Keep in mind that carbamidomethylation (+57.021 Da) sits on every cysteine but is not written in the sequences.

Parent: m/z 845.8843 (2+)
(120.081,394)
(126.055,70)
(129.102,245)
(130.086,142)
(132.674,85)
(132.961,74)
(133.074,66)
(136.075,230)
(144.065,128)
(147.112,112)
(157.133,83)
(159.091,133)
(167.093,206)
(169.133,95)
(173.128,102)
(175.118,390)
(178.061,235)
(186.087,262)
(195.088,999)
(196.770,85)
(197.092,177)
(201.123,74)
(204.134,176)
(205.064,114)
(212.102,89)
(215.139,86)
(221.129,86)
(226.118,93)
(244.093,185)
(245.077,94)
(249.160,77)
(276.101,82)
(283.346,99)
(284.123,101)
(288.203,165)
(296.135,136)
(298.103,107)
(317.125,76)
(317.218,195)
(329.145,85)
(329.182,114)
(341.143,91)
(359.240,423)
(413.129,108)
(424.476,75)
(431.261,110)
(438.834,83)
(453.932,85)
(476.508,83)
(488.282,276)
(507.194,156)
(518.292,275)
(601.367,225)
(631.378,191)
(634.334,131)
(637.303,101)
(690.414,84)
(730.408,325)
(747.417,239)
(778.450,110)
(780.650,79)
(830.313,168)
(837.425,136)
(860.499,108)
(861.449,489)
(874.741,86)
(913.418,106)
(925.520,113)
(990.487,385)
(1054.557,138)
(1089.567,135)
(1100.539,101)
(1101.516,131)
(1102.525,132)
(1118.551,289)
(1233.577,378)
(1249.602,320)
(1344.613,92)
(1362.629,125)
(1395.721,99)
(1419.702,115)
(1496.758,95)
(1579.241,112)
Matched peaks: 175.118 (y1+ +R), 288.203 (y2+ +L), 359.240 (y3+ +A), 488.282 (y4+ +E), 601.367 (y5+ +L), 730.408 (y6+ +E), 861.449 (y7+ +M), 990.487 (y8+ +E), 1118.551 (y9+ +Q), 1233.577 (y10+ +D), 1362.629 (y11+ +E), 144.065 (b1+ +[Acetyl]-T), 329.145 (b3+ +AN), 830.313 (b7+), 1100.539 (y9-H2O+), 1101.516 (y9-NH3+), 1344.613 (y11-H2O+), 197.092 (b2-H2O+), 1102.525 (y9-NH3+ 13C)
Putative IDs:
1) [Acetyl]-TANEDQEMELEALR - confident
PTMs: acetylation on the N-terminus
Molecular formula: C68H111N19O29S
Calculated monoisotopic mass: 1689.7516 Da
Precursor error: +1.5 ppm
Matched intensity: 33%
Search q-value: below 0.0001
From protein: RWD domain-containing protein (rwdd, A0A8P4GE92)
Residues: 2-15
Neutral mass: 1689.754 Da
Order taken from the database: A2-N3
Apparently also in the isolation window: GHTNNLEFFLSNIGK, 2+, precursor 845.93. Ions: 147.112 (y1+), 195.088 (b2+), 204.134 (y2+), 296.135 (b3+), 317.218 (y3+), 431.261 (y4+), 518.292 (y5+), 631.378 (y6+), 637.303 (b6+), 778.450 (y7+), 913.418 (b8+), 1054.557 (y9+), 1395.721 (y12+)

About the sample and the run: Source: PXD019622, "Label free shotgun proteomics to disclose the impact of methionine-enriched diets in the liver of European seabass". The sample under study is from Dicentrarchus labrax. Sample details: material: liver; time: 85 days of feeding. Proteolytic enzyme: trypsin. Tandem mass spectra were obtained on Q Exactive.